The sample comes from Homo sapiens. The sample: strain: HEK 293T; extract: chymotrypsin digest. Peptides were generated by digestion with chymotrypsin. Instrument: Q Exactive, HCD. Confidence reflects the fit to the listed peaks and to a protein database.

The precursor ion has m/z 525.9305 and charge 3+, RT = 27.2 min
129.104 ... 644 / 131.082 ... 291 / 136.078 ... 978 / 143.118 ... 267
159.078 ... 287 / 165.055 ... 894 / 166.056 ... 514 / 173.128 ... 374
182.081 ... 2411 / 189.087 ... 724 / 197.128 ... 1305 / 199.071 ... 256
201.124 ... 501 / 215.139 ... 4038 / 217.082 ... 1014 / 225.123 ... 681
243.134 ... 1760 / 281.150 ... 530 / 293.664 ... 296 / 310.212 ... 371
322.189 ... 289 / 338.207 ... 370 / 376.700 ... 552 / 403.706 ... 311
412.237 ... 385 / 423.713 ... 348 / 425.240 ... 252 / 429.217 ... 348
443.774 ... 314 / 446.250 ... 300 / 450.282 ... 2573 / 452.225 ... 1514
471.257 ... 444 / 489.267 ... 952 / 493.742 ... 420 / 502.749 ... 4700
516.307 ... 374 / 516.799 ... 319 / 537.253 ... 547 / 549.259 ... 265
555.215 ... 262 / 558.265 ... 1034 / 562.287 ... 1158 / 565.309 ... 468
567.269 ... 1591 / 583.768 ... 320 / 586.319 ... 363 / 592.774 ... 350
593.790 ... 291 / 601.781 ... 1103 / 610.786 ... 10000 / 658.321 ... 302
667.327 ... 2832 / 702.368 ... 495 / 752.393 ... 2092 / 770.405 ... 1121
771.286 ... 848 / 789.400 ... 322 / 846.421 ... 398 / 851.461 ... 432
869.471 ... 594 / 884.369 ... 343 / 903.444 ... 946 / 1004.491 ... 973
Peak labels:
322.189,y2
450.282,y3
565.309,y4
702.368,y5
789.400,y6
846.421,y7
423.713,y7^2
903.444,y8
452.225,y8^2
1004.491,y9
502.749,y9^2
567.269,y10^2
610.786,y11^2
667.327,y12^2
243.134,b2
493.742,y9-18^2
558.265,y10-18^2
601.781,y11-18^2
658.321,y12-18^2
225.123,b2-18
338.207,b3-18
425.240,b4-18
215.139,a2
173.128,internal-IS-28
189.087,internal-SE-28
199.071,internal-SE-18
201.124,internal-IS
217.082,internal-SE
Proposed sequence: ELISETGGSHDKRF 0.99
Modifications: none; Theoretical neutral mass: 1574.7689 Da; Precursor error: +0.5 ppm; Cleavages seen: 11 of 13; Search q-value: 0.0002